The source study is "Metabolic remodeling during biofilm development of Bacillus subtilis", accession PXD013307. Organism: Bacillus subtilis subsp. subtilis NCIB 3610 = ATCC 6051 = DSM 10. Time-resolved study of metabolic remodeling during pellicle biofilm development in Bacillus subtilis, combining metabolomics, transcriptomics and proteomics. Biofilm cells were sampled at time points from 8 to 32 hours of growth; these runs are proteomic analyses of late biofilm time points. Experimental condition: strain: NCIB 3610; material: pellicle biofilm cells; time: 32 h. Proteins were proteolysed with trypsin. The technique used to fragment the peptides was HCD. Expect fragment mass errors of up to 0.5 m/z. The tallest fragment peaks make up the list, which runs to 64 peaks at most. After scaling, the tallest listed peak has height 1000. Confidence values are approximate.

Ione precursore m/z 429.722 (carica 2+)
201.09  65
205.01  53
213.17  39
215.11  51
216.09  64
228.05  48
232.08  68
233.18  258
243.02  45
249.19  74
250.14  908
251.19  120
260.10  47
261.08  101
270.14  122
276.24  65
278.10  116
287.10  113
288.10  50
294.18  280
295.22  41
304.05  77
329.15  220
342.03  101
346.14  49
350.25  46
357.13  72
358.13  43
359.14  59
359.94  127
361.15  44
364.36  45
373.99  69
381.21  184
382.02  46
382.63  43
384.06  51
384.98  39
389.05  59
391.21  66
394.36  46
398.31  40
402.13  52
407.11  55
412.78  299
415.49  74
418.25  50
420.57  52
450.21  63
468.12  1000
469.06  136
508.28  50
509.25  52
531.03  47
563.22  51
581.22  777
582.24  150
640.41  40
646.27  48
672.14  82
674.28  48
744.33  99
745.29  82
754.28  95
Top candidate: NYISSFK
Confidence: 0.98
Molecular formula: C40H59N9O12; Calculated monoisotopic mass: 857.4283 Da; Share of listed intensity explained: 51%; Bonds covered: 5 of 6; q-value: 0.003; Species: Bacillus subtilis; Order not shown by the fragments: F6-K7
Peak annotations:
201.09  65 (?)
205.01  53 (?)
213.17  39 (?)
215.11  51 (?)
216.09  64 (?)
228.05  48 (?)
232.08  68 (?)
233.18  258 (?)
243.02  45 (?)
249.19  74 (?)
250.14  908 (a2)
251.19  120 (?)
260.10  47 (b2-H2O)
261.08  101 (b2-NH3)
270.14  122 (?)
276.24  65 (?)
278.10  116 (b2)
287.10  113 (?)
288.10  50 (?)
294.18  280 (y2)
295.22  41 (?)
304.05  77 (?)
329.15  220 (?)
342.03  101 (?)
346.14  49 (?)
350.25  46 (?)
357.13  72 (?)
358.13  43 (?)
359.14  59 (?)
359.94  127 (?)
361.15  44 (?)
364.36  45 (?)
373.99  69 (?)
381.21  184 (y3)
382.02  46 (y3 iso1)
382.63  43 (?)
384.06  51 (?)
384.98  39 (?)
389.05  59 (?)
391.21  66 (b3)
394.36  46 (?)
398.31  40 (?)
402.13  52 (?)
407.11  55 (?)
412.78  299 (?)
415.49  74 (?)
418.25  50 (?)
420.57  52 (?)
450.21  63 (?)
468.12  1000 (y4)
469.06  136 (y4 iso1)
508.28  50 (?)
509.25  52 (?)
531.03  47 (?)
563.22  51 (?)
581.22  777 (y5)
582.24  150 (y5 iso1)
640.41  40 (?)
646.27  48 (?)
672.14  82 (?)
674.28  48 (?)
744.33  99 (y6)
745.29  82 (?)
754.28  95 (?)